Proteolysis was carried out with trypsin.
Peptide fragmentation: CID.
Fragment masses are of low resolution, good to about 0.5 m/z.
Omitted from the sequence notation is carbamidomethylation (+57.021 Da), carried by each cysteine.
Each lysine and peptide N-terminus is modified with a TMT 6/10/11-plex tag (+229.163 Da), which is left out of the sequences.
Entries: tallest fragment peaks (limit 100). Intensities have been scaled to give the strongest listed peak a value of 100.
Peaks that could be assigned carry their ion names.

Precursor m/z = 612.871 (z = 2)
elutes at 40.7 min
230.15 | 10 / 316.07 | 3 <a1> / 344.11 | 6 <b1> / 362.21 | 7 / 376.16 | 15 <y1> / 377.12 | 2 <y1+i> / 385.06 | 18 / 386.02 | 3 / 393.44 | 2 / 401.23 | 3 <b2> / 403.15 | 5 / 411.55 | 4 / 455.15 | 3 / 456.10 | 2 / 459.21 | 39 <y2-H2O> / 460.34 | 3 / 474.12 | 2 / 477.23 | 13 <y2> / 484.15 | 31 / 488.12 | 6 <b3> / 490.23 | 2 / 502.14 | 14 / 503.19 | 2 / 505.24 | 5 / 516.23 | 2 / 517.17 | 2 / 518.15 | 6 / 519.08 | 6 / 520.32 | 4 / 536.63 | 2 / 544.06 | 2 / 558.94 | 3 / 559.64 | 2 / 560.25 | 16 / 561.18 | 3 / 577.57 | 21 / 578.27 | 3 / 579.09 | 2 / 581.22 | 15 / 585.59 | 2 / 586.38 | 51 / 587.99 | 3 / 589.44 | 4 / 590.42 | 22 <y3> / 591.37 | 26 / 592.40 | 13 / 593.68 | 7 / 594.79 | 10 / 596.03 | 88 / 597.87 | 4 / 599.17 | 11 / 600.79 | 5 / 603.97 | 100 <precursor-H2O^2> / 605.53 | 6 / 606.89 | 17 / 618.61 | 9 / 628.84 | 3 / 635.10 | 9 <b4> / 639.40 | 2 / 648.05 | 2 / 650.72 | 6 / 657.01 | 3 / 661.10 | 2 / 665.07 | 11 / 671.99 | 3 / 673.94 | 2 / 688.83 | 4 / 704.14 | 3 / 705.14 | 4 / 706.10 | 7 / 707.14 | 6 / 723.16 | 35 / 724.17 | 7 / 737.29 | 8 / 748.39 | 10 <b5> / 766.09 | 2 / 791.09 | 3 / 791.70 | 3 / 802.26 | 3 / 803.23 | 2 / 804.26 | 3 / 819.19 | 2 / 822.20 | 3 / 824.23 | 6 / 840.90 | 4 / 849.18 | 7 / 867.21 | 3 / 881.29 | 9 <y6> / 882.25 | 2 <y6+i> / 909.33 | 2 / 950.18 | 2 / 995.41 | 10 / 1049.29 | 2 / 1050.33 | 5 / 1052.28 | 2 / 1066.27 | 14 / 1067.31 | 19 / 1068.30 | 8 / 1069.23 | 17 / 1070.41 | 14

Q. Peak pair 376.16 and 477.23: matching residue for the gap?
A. A gap of 101.07 fits threonine (T), residue mass 101.05.

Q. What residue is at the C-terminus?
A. Lysine (K).

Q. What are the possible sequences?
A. NGSFITK (0.99)

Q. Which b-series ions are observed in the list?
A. b1, b2, b3, b4 and b5.

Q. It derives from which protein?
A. Tumor necrosis factor receptor superfamily member 21 (Tnfrsf21, Q9EPU5), residues 573 to 579.